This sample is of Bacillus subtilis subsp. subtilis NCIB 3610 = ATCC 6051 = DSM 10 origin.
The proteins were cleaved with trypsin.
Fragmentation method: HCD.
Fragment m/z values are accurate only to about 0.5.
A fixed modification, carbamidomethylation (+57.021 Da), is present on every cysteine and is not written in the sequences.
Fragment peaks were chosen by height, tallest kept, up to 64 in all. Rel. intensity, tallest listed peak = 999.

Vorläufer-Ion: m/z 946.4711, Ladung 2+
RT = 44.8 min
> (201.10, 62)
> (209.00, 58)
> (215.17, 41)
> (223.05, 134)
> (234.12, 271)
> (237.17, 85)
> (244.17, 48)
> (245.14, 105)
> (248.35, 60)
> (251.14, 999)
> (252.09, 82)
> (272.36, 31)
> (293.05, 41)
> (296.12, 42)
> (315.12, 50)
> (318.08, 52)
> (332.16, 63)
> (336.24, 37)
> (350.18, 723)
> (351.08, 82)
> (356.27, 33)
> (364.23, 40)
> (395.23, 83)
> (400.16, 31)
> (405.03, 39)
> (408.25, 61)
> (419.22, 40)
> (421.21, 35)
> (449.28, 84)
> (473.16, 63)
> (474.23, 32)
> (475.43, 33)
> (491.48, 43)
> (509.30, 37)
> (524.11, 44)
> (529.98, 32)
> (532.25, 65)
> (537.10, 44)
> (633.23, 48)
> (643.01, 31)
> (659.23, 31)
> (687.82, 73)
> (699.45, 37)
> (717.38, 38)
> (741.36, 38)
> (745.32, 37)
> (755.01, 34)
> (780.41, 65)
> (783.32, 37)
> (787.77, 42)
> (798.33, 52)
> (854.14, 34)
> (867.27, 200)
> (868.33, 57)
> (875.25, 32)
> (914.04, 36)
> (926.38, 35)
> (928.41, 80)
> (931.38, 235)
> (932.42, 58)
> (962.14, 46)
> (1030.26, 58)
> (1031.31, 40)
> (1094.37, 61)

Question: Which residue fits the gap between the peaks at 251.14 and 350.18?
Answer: The distance between the peaks is 99.04, which fits the residue mass of valine (V), 99.07.

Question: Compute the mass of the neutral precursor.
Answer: M = (m/z − 1.00728) × 2 = 1890.928 Da.

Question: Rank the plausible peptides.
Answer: LHVVTTFYPM(+15.99)YEFTK, confident, 99%

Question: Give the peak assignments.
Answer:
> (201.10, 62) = unknown
> (209.00, 58) = unknown
> (215.17, 41) = unknown
> (223.05, 134) = a2+
> (234.12, 271) = b2-NH3+
> (237.17, 85) = unknown
> (244.17, 48) = unknown
> (245.14, 105) = unknown
> (248.35, 60) = unknown
> (251.14, 999) = b2+
> (252.09, 82) = unknown
> (272.36, 31) = unknown
> (293.05, 41) = unknown
> (296.12, 42) = unknown
> (315.12, 50) = unknown
> (318.08, 52) = unknown
> (332.16, 63) = b3-H2O+
> (336.24, 37) = unknown
> (350.18, 723) = b3+
> (351.08, 82) = b3+ isotope
> (356.27, 33) = unknown
> (364.23, 40) = unknown
> (395.23, 83) = y3+
> (400.16, 31) = unknown
> (405.03, 39) = unknown
> (408.25, 61) = unknown
> (419.22, 40) = unknown
> (421.21, 35) = a4+
> (449.28, 84) = b4+
> (473.16, 63) = unknown
> (474.23, 32) = unknown
> (475.43, 33) = unknown
> (491.48, 43) = unknown
> (509.30, 37) = unknown
> (524.11, 44) = unknown
> (529.98, 32) = unknown
> (532.25, 65) = b5-H2O+
> (537.10, 44) = unknown
> (633.23, 48) = unknown
> (643.01, 31) = unknown
> (659.23, 31) = unknown
> (687.82, 73) = unknown
> (699.45, 37) = unknown
> (717.38, 38) = unknown
> (741.36, 38) = unknown
> (745.32, 37) = unknown
> (755.01, 34) = unknown
> (780.41, 65) = b7-H2O+
> (783.32, 37) = unknown
> (787.77, 42) = unknown
> (798.33, 52) = unknown
> (854.14, 34) = unknown
> (867.27, 200) = unknown
> (868.33, 57) = unknown
> (875.25, 32) = unknown
> (914.04, 36) = unknown
> (926.38, 35) = unknown
> (928.41, 80) = unknown
> (931.38, 235) = y7+
> (932.42, 58) = y7+ isotope
> (962.14, 46) = unknown
> (1030.26, 58) = unknown
> (1031.31, 40) = unknown
> (1094.37, 61) = unknown

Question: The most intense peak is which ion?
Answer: mz=251.14; ion=b2+; description=the first 2 residues (LH), charge 1+